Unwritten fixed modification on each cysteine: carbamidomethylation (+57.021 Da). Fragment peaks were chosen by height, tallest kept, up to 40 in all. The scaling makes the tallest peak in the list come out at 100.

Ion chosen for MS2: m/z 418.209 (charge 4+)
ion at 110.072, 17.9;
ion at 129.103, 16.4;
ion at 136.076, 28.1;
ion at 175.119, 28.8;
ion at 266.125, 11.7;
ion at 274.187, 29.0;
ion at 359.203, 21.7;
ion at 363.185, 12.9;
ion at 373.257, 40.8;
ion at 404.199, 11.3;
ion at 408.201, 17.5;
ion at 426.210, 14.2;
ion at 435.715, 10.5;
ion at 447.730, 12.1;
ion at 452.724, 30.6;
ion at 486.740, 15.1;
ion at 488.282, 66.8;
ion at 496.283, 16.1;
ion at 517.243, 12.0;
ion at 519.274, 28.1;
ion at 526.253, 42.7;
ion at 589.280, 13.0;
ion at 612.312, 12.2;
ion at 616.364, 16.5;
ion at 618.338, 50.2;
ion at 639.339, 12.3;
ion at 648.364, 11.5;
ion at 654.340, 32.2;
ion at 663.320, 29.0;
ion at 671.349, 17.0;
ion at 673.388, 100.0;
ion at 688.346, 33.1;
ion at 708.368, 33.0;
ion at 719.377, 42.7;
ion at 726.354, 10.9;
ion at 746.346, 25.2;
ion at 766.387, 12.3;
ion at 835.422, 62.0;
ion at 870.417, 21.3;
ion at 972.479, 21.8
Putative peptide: AGHIFHTSAEMDVVR (almost certain)
Modified residues: none; Molecular formula: C72H112N22O22S; Calculated mass: 1668.8042 Da; Explained intensity: 28%; Cleavages seen: 7 of 14; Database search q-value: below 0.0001; Source protein: Actin, putative (BN1205_003160, B9PQT4); Protein's organism: Toxoplasma gondii; Observed mass: 1668.807 Da; Order not shown by the fragments: A1-H3, I4-S8, A9-E10
Fragment assignments: {"imm H": 110.072, "y1": 175.119, "b3": 266.125, "y2": 274.187, "y3": 373.257, "b8++": 426.210, "b9-H2O++": 452.724, "y4": 488.282, "b10-H2O++": 517.243, "b10++": 526.253}

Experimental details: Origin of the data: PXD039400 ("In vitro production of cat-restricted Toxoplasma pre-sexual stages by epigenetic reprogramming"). Species listed for the study: Homo sapiens and Toxoplasma gondii RH. Sample details: strain: RH AP2XII-1 mAID / AP2XI-2 mAID; material: infected human foreskin fibroblast cells; genotype: AP2XII-1 and AP2XI-2 conditional double knockdown (auxin-inducible degron); treatment: indole-3-acetic acid (AP2 depletion); time: 48 h; medium: DMEM with 10% fetal bovine serum. The sample was digested using trypsin. Instrument = Q Exactive HF.